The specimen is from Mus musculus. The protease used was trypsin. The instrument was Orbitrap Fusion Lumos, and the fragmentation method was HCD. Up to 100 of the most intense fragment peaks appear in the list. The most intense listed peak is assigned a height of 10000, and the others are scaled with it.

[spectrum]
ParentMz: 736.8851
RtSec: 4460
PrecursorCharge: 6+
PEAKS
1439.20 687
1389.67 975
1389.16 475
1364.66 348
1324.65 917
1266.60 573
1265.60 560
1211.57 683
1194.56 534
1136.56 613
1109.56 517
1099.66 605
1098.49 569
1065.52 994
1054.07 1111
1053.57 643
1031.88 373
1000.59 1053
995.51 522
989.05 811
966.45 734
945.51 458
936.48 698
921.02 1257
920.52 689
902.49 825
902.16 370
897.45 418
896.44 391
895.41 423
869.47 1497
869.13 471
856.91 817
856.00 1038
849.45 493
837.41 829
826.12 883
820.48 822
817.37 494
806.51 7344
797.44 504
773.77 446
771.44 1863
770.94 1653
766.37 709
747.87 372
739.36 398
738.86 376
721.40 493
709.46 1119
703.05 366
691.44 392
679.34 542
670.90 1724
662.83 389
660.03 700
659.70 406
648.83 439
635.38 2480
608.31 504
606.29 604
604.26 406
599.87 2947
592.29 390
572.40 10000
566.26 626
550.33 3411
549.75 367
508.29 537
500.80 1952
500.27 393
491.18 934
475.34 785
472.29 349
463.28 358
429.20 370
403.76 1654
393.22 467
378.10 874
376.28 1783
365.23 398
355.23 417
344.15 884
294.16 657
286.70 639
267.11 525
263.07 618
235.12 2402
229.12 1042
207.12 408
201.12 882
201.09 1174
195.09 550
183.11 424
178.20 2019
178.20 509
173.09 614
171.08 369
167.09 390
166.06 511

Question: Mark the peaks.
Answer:
| m/z | ion |
|---|---|
| 167.09 | internal-GH-CO |
| 173.09 | internal-TA |
| 195.09 | internal-GH |
| 201.09 | internal-AE |
| 201.12 | a2 |
| 207.12 | internal-HP-CO |
| 229.12 | b2 |
| 235.12 | internal-HP |
| 263.07 | internal-DM[Oxidation] |
| 267.11 | internal-EH |
| 286.70 | y3(2+) |
| 294.16 | internal-VGH |
| 344.15 | b3 |
| 355.23 | y4(2+) |
| 376.28 | y1 |
| 378.10 | internal-DDM[Oxidation] |
| 393.22 | internal-VVGH |
| 403.76 | y5(2+) |
| 429.20 | internal-AEVE |
| 472.29 | y6(2+) |
| 475.34 | y2 |
| 491.18 | b4 |
| 500.80 | y7(2+) |
| 549.75 | b10(2+) |
| 550.33 | y8(2+) |
| 572.40 | y3 |
| 599.87 | y9(2+) |
| 604.26 | b5 |
| 606.29 | b11(2+) |
| 635.38 | y10(2+) |
| 659.70 | y17(3+) |
| 660.03 | y17(3+) iso1 |
| 662.83 | b12(2+) |
| 670.90 | y11(2+) |
| 691.44 | y4-H2O |
| 709.46 | y4 |
| 747.87 | b14-H2O(2+) |
| 770.94 | y13(2+) |
| 771.44 | y13(2+) iso1 |
| 806.51 | y5 |
| 817.37 | b7 |
| 820.48 | y14(2+) |
| 826.12 | y22(3+) |
| 856.00 | y15(2+) |
| 856.91 | b16(2+) |
| 869.13 | y23(3+) |
| 897.45 | b17-H2O(2+) |
| 902.16 | y24(3+) |
| 902.49 | y24(3+) iso1 |
| 920.52 | y16(2+) |
| 921.02 | y16(2+) iso1 |
| 989.05 | y17(2+) |
| 1000.59 | y7 |
| 1053.57 | y18(2+) |
| 1054.07 | y18(2+) iso1 |
| 1098.49 | b10 |
| 1099.66 | y8 |
| 1211.57 | b11 |
| 1324.65 | b12 |
| 1389.16 | b26(2+) |
| 1389.67 | b26(2+) iso1 |

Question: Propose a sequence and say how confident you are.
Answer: IDDM[Oxidation]LNVSGHLLSTAEVESALVEHEAVAEAAVVGHPHPVK[TMT6plex]
How sure: secure, 99%
Close rivals: none

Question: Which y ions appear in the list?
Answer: y1, y2, y3, y4, y5, y6, y7, y8, y9, y10, y11, y13, y14, y15, y16, y17, y18, y22, y23 and y24.

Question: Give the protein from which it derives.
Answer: Acetyl-coenzyme A synthetase, cytoplasmic (Acss2, Q9QXG4), residues 568 to 607 (shared; other genes: 1).

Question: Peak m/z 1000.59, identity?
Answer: The identity of the m/z 1000.59 peak is y7: the last 7 residues (GHPHPVK), charge 1+.

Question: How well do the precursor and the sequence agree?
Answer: Taking 736.8845 as the calculated m/z, the error equals +0.8 ppm.